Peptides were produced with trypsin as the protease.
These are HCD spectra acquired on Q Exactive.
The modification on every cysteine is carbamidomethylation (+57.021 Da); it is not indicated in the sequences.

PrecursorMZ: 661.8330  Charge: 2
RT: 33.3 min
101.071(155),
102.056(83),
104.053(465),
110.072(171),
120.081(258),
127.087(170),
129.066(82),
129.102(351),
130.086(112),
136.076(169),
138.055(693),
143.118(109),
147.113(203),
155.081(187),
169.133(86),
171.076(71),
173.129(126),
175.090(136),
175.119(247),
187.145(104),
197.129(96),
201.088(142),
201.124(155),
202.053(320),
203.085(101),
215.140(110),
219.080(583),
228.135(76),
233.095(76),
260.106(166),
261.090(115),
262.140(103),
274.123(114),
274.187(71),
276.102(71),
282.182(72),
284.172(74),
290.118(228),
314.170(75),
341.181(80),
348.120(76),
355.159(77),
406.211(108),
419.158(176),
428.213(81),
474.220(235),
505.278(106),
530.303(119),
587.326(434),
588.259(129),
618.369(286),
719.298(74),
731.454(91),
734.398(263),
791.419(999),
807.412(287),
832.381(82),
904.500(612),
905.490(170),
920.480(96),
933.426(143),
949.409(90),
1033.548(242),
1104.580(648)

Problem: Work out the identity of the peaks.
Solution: {"101.071": "int(GA-CO)", "102.056": "imm(E)", "104.053": "imm(M)", "120.081": "imm(F)", "129.066": "int(GA)", "155.081": "b2-CH4SO", "175.119": "y1", "201.088": "int(AE)", "219.080": "b2", "274.187": "y2", "290.118": "b3", "314.170": "int(AEL)", "348.120": "int(M(+15.99)AE)", "355.159": "b4-CH4SO", "419.158": "b4", "530.303": "y5", "587.326": "y6", "734.398": "y7", "791.419": "y8", "904.500": "y9", "1033.548": "y10", "1104.580": "y11"}

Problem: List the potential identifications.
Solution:
- AM(+15.99)AELGFGANAVR - very strong, 99%

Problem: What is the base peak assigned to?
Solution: For m/z 791.419, the assignment is y8: the last 8 residues (GFGANAVR), charge 1+.

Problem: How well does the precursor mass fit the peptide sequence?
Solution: The mass error is +5.0 ppm, as the calculated m/z is 661.8297.

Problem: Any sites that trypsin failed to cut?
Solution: There are none.